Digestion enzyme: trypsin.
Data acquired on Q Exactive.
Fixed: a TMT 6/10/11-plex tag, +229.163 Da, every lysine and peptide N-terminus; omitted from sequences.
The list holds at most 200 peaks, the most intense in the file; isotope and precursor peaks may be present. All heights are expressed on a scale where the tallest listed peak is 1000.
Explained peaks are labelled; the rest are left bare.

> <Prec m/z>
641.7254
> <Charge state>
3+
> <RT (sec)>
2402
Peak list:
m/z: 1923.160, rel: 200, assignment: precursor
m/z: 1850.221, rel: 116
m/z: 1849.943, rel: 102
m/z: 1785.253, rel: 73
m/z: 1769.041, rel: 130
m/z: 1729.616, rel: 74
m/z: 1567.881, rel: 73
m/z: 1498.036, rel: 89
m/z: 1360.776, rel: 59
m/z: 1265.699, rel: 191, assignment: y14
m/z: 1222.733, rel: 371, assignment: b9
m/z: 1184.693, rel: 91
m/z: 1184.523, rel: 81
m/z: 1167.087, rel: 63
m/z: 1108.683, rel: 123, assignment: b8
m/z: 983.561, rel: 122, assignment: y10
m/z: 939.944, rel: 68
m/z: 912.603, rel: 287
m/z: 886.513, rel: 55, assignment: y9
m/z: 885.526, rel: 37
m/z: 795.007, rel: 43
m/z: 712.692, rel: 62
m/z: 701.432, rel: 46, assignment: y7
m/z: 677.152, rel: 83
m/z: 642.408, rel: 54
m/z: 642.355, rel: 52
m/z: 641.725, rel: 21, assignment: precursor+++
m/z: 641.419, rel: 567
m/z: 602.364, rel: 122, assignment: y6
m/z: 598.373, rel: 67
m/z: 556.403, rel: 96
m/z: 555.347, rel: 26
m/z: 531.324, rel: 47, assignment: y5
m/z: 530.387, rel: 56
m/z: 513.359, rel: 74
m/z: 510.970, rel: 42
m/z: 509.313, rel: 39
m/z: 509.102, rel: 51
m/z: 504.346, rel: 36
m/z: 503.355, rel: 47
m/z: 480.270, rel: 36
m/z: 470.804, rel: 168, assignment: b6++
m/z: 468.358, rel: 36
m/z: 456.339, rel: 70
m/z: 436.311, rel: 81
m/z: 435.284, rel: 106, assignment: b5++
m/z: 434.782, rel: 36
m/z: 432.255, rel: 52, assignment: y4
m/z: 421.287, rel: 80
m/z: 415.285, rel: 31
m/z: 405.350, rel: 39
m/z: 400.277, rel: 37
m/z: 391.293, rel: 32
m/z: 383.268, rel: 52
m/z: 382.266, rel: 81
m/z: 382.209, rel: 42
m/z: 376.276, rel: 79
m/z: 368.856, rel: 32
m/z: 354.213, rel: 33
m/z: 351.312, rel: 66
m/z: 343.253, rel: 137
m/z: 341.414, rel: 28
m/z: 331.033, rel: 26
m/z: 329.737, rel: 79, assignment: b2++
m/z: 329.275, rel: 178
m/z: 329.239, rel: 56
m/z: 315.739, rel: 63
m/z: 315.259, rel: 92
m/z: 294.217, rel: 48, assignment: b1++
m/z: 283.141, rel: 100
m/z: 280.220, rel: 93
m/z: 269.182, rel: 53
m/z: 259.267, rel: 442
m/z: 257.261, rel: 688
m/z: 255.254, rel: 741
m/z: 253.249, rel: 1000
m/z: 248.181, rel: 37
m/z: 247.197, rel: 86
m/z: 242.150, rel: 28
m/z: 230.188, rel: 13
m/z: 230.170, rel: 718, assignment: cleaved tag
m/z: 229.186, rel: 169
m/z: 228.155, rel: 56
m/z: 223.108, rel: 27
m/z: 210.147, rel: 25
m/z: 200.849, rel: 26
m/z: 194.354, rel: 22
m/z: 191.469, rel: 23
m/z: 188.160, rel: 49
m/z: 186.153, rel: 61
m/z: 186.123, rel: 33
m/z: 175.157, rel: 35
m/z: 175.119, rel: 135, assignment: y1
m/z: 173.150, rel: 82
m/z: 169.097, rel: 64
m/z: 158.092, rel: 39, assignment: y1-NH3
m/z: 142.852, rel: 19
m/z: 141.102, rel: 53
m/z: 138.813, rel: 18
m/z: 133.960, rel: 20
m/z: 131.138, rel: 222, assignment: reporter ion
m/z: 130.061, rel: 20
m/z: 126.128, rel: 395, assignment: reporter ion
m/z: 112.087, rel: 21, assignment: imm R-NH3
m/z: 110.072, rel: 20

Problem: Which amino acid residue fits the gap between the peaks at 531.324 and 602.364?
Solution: The spacing comes out at 71.040. That corresponds to alanine (A), residue mass 71.037.

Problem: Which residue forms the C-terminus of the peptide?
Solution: R (arginine).

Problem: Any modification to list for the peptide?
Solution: Negative.

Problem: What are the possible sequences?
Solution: KAPGGAPANVAVGISR - confident

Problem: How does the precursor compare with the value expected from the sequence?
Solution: The error is +4.0 ppm relative to the theoretical m/z of 641.7229.